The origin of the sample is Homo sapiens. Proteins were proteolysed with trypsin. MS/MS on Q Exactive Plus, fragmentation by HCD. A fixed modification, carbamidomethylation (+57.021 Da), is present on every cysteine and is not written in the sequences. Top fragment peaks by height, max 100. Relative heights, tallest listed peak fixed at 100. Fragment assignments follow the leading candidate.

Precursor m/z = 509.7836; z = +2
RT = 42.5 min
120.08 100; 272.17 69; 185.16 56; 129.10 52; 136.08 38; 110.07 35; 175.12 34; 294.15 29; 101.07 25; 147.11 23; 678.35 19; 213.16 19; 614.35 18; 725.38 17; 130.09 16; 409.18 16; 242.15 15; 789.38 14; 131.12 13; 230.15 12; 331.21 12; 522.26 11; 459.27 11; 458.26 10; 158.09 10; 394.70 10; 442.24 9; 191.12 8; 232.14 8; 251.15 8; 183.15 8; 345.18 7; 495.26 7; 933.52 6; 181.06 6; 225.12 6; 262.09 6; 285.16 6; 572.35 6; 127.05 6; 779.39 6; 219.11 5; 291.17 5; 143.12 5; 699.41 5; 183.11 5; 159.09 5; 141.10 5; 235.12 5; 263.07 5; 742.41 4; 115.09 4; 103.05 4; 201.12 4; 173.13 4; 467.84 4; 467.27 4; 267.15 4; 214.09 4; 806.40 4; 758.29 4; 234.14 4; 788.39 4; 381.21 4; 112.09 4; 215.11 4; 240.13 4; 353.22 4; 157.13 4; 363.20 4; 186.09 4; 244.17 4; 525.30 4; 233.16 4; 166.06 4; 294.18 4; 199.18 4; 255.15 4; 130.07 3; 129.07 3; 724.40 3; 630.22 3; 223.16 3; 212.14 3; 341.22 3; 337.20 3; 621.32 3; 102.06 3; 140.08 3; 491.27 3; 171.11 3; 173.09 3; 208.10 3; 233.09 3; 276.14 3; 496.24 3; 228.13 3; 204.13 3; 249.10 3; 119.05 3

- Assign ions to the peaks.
  185.16: a2 | 129.10: y1-H2O | 294.15: y2 | 101.07: Q immonium | 147.11: y1 | 678.35: y6 | 213.16: b2 | 614.35: y6-CH4SO | 130.09: y1-NH3 | 409.18: y3 | 789.38: y7-NH3 | 230.15: y2-CH4SO | 522.26: y4 | 458.26: y4-CH4SO | 394.70: y7-H2O++ | 345.18: y3-CH4SO | 285.16: int(QGV) | 742.41: y7-CH4SO | 806.40: y7 | 788.39: y7-H2O | 381.21: b4-NH3 | 341.22: b3 | 621.32: y5 | 276.14: y2-H2O

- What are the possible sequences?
  VLQGVIDM(ox)K [near certain]

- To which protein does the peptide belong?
  Armadillo repeat-containing protein 8 (ARMC8, Q8IUR7), residues 36 to 44.